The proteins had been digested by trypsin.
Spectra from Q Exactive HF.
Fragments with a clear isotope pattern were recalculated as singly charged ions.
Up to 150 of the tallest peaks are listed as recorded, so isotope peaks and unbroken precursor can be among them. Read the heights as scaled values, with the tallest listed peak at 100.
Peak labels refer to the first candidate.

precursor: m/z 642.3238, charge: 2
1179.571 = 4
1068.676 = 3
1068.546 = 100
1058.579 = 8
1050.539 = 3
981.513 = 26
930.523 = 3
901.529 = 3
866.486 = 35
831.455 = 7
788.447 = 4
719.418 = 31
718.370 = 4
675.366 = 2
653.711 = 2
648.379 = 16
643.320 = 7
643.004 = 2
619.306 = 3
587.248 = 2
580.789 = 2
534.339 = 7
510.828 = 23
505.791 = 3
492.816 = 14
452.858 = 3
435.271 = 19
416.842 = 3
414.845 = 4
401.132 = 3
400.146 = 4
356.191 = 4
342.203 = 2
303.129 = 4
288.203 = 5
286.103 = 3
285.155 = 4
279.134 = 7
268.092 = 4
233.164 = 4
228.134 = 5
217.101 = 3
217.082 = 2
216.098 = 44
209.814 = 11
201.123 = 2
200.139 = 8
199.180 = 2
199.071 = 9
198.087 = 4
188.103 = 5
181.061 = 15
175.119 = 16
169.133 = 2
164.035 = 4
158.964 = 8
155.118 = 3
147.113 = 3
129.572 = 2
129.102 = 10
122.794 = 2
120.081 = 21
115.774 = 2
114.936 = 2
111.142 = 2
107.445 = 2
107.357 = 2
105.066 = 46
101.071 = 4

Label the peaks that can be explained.
101.07 imm. Q, 120.08 imm. F, 175.12 y1, 188.10 a2, 198.09 b2-H2O, 199.07 b2-NH3, 216.10 b2, 217.10 b2 M+1, 285.16 int(ANV), 286.10 b3-NH3, 288.20 y2, 303.13 b3, 400.15 b4-H2O, 401.13 b4-NH3, 435.27 y3, 534.34 y4, 648.38 y5, 719.42 y6, 866.49 y7, 981.51 y8, 1050.54 y9-H2O, 1068.55 y9, 1179.57 y10-NH3

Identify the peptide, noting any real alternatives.
SQSDFANVFIR
Estimated probability: 99%

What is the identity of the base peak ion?
The peak at m/z 1068.546 is assigned to y9, which represents the last 9 residues (SDFANVFIR), charge 1+.

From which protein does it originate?
Putative peptidase M50 (NVIE_017550, A0A060HKL6), residues 130 to 140.

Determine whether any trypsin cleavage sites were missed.
None present.

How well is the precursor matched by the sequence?
The deviation from the calculated m/z of 642.3226 is +1.9 ppm.